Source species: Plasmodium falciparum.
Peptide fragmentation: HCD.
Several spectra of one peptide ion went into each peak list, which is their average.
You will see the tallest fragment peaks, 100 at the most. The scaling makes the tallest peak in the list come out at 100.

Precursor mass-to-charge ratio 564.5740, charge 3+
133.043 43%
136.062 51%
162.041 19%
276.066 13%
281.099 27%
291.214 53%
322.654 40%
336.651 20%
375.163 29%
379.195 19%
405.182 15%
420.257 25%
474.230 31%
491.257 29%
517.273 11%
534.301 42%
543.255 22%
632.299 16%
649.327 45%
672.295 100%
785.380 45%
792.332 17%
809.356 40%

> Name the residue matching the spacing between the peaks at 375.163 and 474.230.
The spacing of 99.067 matches valine (V), whose residue mass is 99.068.

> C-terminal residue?
That is lysine (K).

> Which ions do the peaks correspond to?
291.214 is y1, 420.257 is y2, 534.301 is y3, 649.327 is y4, 809.356 is y5, 405.182 is y5 2+, 375.163 is b2, 474.230 is b3, 517.273 is y3-NH3, 632.299 is y4-NH3, 792.332 is y5-NH3, 543.255 is b4-H3PO4, 672.295 is b5-H3PO4, 785.380 is b6-H3PO4, 276.066 is internal C(+57.02)D, 133.043 is immonium C(cam)

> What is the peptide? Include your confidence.
  (+144.10)-DDVS(+79.97)EIC(+57.02)DNEK(+144.10) | 0.99

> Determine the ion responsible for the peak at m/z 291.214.
m/z 291.214 corresponds to y1, i.e. the last residue (K), charge 1+.

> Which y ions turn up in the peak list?
y1, y2, y3, y4 and y5.

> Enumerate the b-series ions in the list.
b2 and b3.